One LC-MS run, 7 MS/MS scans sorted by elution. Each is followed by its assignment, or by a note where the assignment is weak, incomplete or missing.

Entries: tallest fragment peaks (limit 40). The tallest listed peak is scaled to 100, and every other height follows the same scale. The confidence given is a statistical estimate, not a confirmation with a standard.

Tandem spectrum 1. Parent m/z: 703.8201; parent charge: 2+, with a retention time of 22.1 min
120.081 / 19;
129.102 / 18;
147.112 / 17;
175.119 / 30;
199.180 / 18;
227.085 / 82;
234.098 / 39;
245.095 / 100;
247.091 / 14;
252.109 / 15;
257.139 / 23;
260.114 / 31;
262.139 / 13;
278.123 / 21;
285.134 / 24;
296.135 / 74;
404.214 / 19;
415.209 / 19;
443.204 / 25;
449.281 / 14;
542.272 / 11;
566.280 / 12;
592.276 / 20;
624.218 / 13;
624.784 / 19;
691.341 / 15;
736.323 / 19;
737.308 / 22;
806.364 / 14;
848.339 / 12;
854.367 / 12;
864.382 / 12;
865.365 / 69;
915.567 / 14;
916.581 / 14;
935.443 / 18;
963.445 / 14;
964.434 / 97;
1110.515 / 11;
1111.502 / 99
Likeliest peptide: GTHFVQLC(+57.02)C(+57.02)Q(+0.98)R
Posterior probability: 98%
Lower-ranked matches: none
Theoretical neutral mass: 1405.6231 Da
From protein: Methylcrotonoyl-CoA carboxylase beta chain, mitochondrial (MCCC2, Q9HCC0)
Protein's organism: Homo sapiens
Fragment ions: 175.119 [y1]; 624.218 [y4]; 737.308 [y5]; 865.365 [y6]; 964.434 [y7]; 1111.502 [y8]; 624.784 [y9++]; 296.135 [b3]; 443.204 [b4]; 542.272 [b5]; 848.339 [y6-NH3]; 278.123 [b3-H2O]; 415.209 [a4]; 257.139 [internal HF-CO]; 285.134 [internal HF]; 120.081 [imm. F]

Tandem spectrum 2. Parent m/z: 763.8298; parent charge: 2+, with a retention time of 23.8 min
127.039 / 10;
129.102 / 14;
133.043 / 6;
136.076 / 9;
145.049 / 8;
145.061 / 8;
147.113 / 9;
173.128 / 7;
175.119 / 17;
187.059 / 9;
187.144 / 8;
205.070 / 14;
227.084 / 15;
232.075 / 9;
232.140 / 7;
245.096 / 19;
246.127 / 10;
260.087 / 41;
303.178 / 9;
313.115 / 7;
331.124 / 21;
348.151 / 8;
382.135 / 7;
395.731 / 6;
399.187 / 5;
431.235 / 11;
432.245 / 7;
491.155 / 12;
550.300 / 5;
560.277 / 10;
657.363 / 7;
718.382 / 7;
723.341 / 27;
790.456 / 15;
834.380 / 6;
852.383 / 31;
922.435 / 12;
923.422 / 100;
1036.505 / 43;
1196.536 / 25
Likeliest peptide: SGDAC(+57.02)IAEYQ(+0.98)QAGR
Posterior probability: 95%
Lower-ranked matches: SGDAC(+57.02)IAEYQQ(+0.98)AGR (prob. 5%)
The peaks do not settle the modification site.
Theoretical neutral mass: 1525.6467 Da
From protein: Bifunctional ligase/repressor BirA (birA, P06709)
Protein's organism: Escherichia coli
Fragment ions (best match): 175.119 [y1]; 232.140 [y2]; 303.178 [y3]; 431.235 [y4]; 560.277 [y5]; 723.341 [y6]; 852.383 [y7]; 923.422 [y8]; 1036.505 [y9]; 1196.536 [y10]; 145.061 [b2]; 260.087 [b3]; 331.124 [b4]; 491.155 [b5]; 834.380 [y7-H2O]; 313.115 [b4-H2O]; 232.075 [internal AC(+57.02)]; 133.043 [imm. C(cam)]; 136.076 [imm. Y]

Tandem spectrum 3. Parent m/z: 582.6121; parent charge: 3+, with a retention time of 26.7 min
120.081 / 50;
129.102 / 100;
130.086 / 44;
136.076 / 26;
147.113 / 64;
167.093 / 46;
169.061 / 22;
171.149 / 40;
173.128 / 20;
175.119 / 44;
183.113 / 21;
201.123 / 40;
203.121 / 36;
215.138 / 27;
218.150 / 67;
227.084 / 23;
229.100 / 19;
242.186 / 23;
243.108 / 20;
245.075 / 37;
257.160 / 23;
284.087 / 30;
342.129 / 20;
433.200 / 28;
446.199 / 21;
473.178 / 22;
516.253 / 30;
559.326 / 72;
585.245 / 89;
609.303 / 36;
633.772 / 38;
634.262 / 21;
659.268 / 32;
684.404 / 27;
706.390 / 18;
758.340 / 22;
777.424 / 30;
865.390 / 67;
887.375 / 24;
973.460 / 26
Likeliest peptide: QGDEVSVH(+57.02)YDPMIAK
Posterior probability: 35%
Lower-ranked matches: none
Fragment ions: 147.113 [y1]; 218.150 [y2]; 559.326 [y5]; 516.253 [y8++]; 609.303 [y10++]; 129.102 [y1-H2O]; 130.086 [y1-NH3]; 201.123 [y2-NH3]; 169.061 [b2-NH3]; 284.087 [b3-NH3]; 446.199 [b8-H2O++]; 585.245 [b10-H2O++]; 633.772 [b11-H2O++]; 634.262 [b11-NH3++]; 229.100 [internal PM]; 245.075 [internal DE]; 473.178 [internal H(+57.02)YD]; 136.076 [imm. Y]

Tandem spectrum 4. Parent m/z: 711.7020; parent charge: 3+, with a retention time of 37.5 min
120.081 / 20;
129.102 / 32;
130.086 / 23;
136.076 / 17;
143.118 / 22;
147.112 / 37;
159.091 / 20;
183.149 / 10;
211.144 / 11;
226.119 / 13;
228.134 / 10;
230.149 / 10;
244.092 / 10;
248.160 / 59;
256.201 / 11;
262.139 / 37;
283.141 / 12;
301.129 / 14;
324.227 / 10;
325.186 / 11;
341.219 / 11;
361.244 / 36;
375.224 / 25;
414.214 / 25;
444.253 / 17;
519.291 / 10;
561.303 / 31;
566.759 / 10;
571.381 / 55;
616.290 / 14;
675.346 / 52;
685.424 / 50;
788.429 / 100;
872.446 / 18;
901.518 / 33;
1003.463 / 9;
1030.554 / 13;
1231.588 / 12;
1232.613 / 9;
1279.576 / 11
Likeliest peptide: SQKPRDSSVEVRSDWEVK picked at isotope +1
Posterior probability: 60%
Lower-ranked matches: none
Fragment ions: 147.112 [y1]; 375.224 [y3]; 561.303 [y4]; 129.102 [y1-H2O]; 130.086 [y1-NH3]; 159.091 [imm. W]

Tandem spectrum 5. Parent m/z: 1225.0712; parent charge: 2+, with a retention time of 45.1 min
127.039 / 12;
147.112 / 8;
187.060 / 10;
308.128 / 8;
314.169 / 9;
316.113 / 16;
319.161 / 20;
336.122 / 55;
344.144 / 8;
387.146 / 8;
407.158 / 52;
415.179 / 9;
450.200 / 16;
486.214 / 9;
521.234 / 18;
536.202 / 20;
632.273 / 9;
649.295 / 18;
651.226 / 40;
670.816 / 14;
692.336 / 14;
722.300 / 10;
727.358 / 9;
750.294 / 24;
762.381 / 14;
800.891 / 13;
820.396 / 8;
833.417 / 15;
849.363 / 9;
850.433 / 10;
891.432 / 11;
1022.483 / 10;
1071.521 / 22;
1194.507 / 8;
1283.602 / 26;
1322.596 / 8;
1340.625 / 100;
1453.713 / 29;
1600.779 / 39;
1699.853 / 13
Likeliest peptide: C(+47.98)LAAEDVVFIGPDTHAIQAMGDK
Posterior probability: 85%
Lower-ranked matches: none
Theoretical neutral mass: 2448.1301 Da
From protein: Propionyl-CoA carboxylase alpha chain, mitochondrial (PCCA, P05165)
Protein's organism: Homo sapiens
Fragment ions: 147.112 [y1]; 319.161 [y3]; 450.200 [y4]; 521.234 [y5]; 649.295 [y6]; 762.381 [y7]; 833.417 [y8]; 1071.521 [y10]; 1283.602 [y12]; 1340.625 [y13]; 670.816 [y13++]; 1453.713 [y14]; 727.358 [y14++]; 1600.779 [y15]; 800.891 [y15++]; 1699.853 [y16]; 850.433 [y16++]; 336.122 [b3]; 407.158 [b4]; 536.202 [b5]; 651.226 [b6]; 750.294 [b7]; 849.363 [b8]; 632.273 [y6-NH3]; 308.128 [a3]; 722.300 [a7]; 314.169 [internal DVV]; 316.113 [internal AED]; 344.144 [internal EDV]; 415.179 [internal AEDV]

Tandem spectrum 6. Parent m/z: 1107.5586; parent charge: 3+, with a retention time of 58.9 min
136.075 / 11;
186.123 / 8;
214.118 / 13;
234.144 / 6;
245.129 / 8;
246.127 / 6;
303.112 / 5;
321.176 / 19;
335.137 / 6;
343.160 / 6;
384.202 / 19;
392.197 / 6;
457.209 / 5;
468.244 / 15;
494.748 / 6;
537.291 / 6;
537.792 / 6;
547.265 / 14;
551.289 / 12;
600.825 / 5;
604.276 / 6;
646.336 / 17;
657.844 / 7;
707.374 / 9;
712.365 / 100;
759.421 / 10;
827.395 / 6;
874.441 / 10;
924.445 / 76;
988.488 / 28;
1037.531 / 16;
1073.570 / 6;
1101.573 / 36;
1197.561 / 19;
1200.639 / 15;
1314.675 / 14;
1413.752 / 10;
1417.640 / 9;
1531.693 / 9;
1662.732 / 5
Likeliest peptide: VFHYVLDNLVNVM(+15.99)NGYC(+57.02)LPDPFFSSKVK picked at isotope +2
Posterior probability: 70%
Lower-ranked matches: VFHYVLDNLVNVM(+15.99)N(+0.98)GYC(+57.02)LPDPFFSSKVK picked at isotope +1 (prob. 15%)
The 1 Da shift has two readings: isotope or deamidation.
Fragment ions (best match): 384.202 [b3]; 547.265 [b4]; 646.336 [b5]; 759.421 [b6]; 874.441 [b7]; 988.488 [b8]; 494.748 [b8++]; 1101.573 [b9]; 551.289 [b9++]; 1200.639 [b10]; 600.825 [b10++]; 1314.675 [b11]; 657.844 [b11++]; 1413.752 [b12]; 707.374 [b12++]; 1037.531 [y9-NH3]; 1073.570 [a9]; 186.123 [internal VN-CO]; 214.118 [internal VN]; 245.129 [internal PF]; 335.137 [internal NGY]; 343.160 [internal LDN]; 392.197 [internal PFF]; 457.209 [internal PDPF]; 604.276 [internal PDPFF]; 136.075 [imm. Y]

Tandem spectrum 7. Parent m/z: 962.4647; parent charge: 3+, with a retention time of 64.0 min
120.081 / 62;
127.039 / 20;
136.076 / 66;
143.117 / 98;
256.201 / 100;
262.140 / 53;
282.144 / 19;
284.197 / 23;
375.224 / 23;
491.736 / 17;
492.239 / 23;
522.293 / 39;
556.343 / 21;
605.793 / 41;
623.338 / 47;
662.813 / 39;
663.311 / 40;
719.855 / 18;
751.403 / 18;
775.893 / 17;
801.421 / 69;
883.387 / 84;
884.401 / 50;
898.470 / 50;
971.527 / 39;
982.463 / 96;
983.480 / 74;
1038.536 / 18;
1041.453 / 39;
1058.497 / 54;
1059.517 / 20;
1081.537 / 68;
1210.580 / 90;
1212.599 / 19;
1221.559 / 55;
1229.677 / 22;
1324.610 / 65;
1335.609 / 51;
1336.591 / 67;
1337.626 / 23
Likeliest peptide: (+57.02)-LLDSMHEVVENLLNYC(+57.02)FQTFLDK
Posterior probability: 35%
Lower-ranked matches: LLDSMH(+57.02)EVVENLLNYC(+57.02)FQTFLDK (prob. 5%)
The peaks do not settle the modification site.
Fragment ions (best match): 262.140 [y2]; 375.224 [y3]; 522.293 [y4]; 623.338 [y5]; 751.403 [y6]; 898.470 [y7]; 1058.497 [y8]; 1221.559 [y9]; 1335.609 [y10]; 284.197 [b2]; 883.387 [b7]; 982.463 [b8]; 491.736 [b8++]; 1081.537 [b9]; 1210.580 [b10]; 605.793 [b10++]; 1324.610 [b11]; 662.813 [b11++]; 775.893 [b13++]; 143.117 [a1]; 256.201 [a2]; 120.081 [imm. F]; 136.076 [imm. Y]; 663.311 [b11++ 13C]

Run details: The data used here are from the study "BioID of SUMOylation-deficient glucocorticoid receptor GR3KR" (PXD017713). Species sampled: Homo sapiens. Sample conditions: strain: Flp-In 293 T-REx; material: cells; genotype: BirA*-GR3KR SUMOylation-deficient glucocorticoid receptor (K277,293,703R), tetracycline-inducible; treatment: vehicle (ethanol); time: 6 h; extract: Strep-Tactin biotin pull-down. Protein cleavage by trypsin. The instrument was LTQ Orbitrap Elite, and the fragmentation method was HCD.